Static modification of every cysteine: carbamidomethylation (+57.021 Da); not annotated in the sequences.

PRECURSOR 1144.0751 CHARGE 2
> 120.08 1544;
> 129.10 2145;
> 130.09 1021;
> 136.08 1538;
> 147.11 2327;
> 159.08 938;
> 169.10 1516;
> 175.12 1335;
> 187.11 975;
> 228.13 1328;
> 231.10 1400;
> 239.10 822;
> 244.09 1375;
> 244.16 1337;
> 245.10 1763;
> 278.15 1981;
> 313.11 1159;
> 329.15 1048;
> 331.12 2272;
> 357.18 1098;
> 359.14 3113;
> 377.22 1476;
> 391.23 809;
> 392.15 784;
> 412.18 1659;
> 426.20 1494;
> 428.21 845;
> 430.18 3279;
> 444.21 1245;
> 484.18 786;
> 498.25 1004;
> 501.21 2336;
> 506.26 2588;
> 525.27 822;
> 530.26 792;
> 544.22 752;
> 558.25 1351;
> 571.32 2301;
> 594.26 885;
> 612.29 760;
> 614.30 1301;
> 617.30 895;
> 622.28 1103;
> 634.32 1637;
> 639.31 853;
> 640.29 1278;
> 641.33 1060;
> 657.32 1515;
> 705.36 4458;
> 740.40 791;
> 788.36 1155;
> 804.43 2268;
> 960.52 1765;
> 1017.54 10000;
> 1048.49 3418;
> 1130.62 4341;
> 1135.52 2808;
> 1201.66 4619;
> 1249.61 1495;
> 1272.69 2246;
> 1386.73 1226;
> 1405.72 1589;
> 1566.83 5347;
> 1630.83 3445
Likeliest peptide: VSAGDLNPM[Oxidation]NAAIGGVVAQEVMK, 99%
Mods: oxidation on M9
Elemental formula: C96H163N27O33S2
Calculated mass: 2286.1348 Da
Matched intensity: 68%
Cleavages seen: 15 of 22
Protein: E1 ubiquitin-activating enzyme (LOC118269427, A0A2H1X2R9)
Residues: 379-401
Protein's organism: Spodoptera frugiperda
Precursor neutral mass: 2286.136 Da
Residues whose order the peaks leave open: V1-S2, A3-N7, P8-M9, G15-V16
Peak annotations: 1017.54: y10, 1566.83: y16-CH4SO, 1201.66: y12, 705.36: y6, 1130.62: y11, 1630.83: y16, 430.18: int. PM[Oxidation]NA, 359.14: int. NPM[Oxidation], 506.26: y4, 501.21: int. PM[Oxidation]NAA, 147.11: y1, 804.43: y7, 1272.69: y13, 129.10: y1-H2O, 278.15: y2, 960.52: y9, 245.10: int. PM[Oxidation], 412.18: b5-H2O, 634.32: y5, 169.10: b2-H2O, 657.32: b7, 377.22: y3, 244.09: int. AGD, 228.13: int. LN, 614.30: int. PM[Oxidation]NAAI, 640.29: b7-NH3, 1386.73: y14, 357.18: int. QEV, 329.15: int. AQE, 130.09: y1-NH3, 187.11: b2, 159.08: int. SA, 617.30: y5-NH3, 639.31: b7-H2O, 428.21: int. VAQE, 525.27: b6-H2O

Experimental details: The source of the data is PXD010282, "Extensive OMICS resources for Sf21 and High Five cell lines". The study covers Spodoptera frugiperda and Trichoplusia ni. Conditions of this sample: strain: Sf21; material: cells; extract: tryptic peptides, high pH reversed-phase prefractionated; method: MaxQuant Andromeda peak list, HCD FTMS. Peptides were generated by digestion with trypsin. Multiply charged fragments may be listed at their singly charged m/z, since the data were charge-deconvoluted.